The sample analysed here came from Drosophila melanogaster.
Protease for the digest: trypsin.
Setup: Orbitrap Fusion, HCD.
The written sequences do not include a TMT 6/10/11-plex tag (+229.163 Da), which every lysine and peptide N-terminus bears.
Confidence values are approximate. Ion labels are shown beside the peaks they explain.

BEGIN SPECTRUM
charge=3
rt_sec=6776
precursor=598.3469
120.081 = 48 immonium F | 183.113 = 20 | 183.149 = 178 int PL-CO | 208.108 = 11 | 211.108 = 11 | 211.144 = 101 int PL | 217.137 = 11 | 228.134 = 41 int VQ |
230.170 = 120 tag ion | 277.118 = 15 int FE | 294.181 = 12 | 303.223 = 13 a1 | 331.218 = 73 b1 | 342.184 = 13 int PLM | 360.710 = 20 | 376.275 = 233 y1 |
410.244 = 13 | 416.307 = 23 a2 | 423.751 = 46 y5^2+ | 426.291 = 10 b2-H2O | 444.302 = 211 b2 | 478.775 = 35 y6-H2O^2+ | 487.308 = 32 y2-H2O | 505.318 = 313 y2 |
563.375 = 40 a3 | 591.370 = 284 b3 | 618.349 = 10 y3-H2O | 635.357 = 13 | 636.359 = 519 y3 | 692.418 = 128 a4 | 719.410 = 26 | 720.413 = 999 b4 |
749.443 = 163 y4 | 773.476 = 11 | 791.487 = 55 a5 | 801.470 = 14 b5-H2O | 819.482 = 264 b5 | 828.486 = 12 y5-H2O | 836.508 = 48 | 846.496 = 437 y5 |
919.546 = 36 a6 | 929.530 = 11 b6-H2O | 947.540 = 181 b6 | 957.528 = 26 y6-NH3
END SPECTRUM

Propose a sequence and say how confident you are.
#1 TLFEVQPLMEK (99%)